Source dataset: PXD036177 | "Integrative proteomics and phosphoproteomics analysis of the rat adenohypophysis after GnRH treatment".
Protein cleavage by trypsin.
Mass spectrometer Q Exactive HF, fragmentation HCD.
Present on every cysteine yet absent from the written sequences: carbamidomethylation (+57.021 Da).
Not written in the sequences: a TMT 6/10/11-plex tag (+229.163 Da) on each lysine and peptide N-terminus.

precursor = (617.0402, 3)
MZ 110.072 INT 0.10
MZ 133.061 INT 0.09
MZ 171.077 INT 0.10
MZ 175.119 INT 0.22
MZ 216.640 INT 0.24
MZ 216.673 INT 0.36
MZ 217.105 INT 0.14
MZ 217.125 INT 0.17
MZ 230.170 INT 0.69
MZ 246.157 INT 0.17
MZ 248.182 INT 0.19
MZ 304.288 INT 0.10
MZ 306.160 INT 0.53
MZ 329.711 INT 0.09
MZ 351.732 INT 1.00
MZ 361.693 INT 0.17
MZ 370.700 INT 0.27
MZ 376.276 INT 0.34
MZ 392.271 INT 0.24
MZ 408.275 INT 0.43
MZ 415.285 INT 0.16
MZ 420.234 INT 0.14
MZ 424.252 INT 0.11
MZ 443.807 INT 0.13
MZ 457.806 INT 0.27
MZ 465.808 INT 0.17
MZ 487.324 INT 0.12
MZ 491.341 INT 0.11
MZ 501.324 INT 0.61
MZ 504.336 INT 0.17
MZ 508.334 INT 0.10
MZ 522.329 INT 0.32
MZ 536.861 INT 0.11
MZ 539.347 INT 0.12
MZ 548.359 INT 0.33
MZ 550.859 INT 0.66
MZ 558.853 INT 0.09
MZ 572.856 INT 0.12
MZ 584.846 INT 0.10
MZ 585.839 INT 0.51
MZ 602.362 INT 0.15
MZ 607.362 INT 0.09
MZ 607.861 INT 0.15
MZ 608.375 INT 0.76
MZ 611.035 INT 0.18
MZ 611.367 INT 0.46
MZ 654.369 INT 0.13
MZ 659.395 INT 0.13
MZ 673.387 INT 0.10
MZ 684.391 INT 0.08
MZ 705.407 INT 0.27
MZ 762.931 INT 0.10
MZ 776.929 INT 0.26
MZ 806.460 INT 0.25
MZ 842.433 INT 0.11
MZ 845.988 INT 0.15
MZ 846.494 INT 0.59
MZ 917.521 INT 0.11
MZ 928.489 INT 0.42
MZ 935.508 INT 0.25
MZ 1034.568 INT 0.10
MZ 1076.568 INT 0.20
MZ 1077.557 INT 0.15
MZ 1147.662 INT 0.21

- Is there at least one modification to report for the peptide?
  None to report.

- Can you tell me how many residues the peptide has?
  10 residues.

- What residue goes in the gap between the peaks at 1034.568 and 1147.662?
  They sit 113.094 apart, and that matches leucine or isoleucine (L/I) (residue mass 113.084).

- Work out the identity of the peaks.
  230.170 is whole tag, 351.732 is b2++, 376.276 is y1, 408.275 is b3++, 457.806 is b4++, 504.336 is y2, 522.329 is b5++, 572.856 is b6++, 607.362 is b7-H2O++, 607.861 is b7-NH3++, 611.035 is precursor-H2O+++, 611.367 is precursor-NH3+++, 673.387 is b8++, 705.407 is y4, 806.460 is y5, 935.508 is y6, 1034.568 is y7, 1147.662 is y8

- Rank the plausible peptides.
  * KDIVETSNQK: very high, 99%

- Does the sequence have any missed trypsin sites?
  1 in total, after K1.

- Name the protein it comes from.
  Cap-specific mRNA (nucleoside-2'-O-)-methyltransferase 1 (Cmtr1, Q5U2Z5), residues 113 to 122.

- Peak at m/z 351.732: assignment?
  At m/z 351.732: b2++, corresponding to the first 2 residues (KD), charge 2+.

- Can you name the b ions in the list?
  b2, b3, b4, b5, b6 and b8.